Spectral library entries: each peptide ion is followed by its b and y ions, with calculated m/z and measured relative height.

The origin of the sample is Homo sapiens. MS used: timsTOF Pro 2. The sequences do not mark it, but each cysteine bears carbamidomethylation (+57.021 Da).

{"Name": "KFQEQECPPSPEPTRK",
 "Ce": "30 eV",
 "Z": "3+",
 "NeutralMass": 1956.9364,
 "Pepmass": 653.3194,
 "mz": [364.208, 395.690, 404.229, 407.725, 456.251, 475.705, 501.314, 504.777, 524.232, 533.272, 572.758, 584.793, 616.274, 630.357, 649.314, 661.330, 713.343, 727.410, 729.322, 777.865, 790.373, 814.442, 841.894, 906.423, 911.495, 915.428, 950.404, 1008.547, 1047.456, 1168.578, 1231.541, 1457.637],
 "intensity": [0.199, 0.131, 0.415, 0.369, 0.614, 0.290, 0.057, 1.000, 0.256, 0.449, 0.312, 0.188, 0.062, 0.267, 0.324, 0.324, 0.426, 0.773, 0.182, 0.290, 0.256, 0.409, 0.193, 0.062, 0.381, 0.307, 0.244, 0.136, 0.250, 0.057, 0.375, 0.216],
 "label": ["y6++", "b6++", "b3", "y7++", "y8++", "b7++", "y4", "y9++", "b8++", "b4", "b9++", "y10++", "b10++", "y5", "y11++", "b5", "y12++", "y6", "b12++", "y13++", "b6", "y7", "y14++", "b15++", "y8", "y15++", "b7", "y9", "b8", "y10", "b10", "b12"]}

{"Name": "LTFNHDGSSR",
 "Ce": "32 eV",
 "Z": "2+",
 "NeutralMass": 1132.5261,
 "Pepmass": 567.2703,
 "mz": [406.204, 521.231, 658.290, 772.333, 919.402, 1020.449],
 "intensity": [1.000, 0.524, 0.238, 0.095, 0.105, 0.190],
 "label": ["y4", "y5", "y6", "y7", "y8", "y9"]}

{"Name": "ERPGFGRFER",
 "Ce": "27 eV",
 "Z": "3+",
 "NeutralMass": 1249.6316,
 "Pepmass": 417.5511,
 "mz": [286.151, 434.725, 440.225, 451.230, 474.246, 483.251, 644.315],
 "intensity": [0.722, 0.620, 1.000, 0.430, 0.633, 0.557, 0.494],
 "label": ["b2", "y7++", "b4", "y3", "b8++", "y8++", "b6"]}